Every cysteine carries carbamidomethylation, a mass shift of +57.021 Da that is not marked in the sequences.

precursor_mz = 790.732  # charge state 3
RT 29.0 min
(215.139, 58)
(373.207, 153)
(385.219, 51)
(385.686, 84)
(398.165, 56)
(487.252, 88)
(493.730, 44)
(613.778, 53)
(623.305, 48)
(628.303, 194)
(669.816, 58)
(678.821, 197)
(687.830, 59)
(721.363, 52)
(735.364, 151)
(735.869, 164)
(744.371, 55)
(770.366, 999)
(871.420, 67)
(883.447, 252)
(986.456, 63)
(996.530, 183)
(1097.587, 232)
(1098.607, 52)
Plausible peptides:
1) RIDENKDDSSITIIPADNPEK	99%
PTMs: none
Chemical formula: C99H164N28O39
Cleavages seen: 10 of 20
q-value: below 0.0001
Protein match: Acylamino-acid-releasing enzyme (CCNA_03839, A0A0H3CEH6)
Position in protein: 60-80
Fragment matches: y3 373.207, y4 487.252, y7 770.366, y7(2+) 385.686, y8 883.447, y9 996.530, y10 1097.587, b3 385.219, b5 628.303, b7 871.420, b8 986.456, b8(2+) 493.730, b12(2+) 687.830, b13(2+) 744.371, b12-H2O(2+) 678.821, b13-H2O(2+) 735.364, b13-NH3(2+) 735.869, IT internal 215.139, PADN internal 398.165

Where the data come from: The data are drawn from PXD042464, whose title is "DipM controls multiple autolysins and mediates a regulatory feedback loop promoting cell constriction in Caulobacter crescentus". Organism(s): Caulobacter vibrioides. enzyme=trypsin. Instrument = Q Exactive Plus; fragmentation = HCD.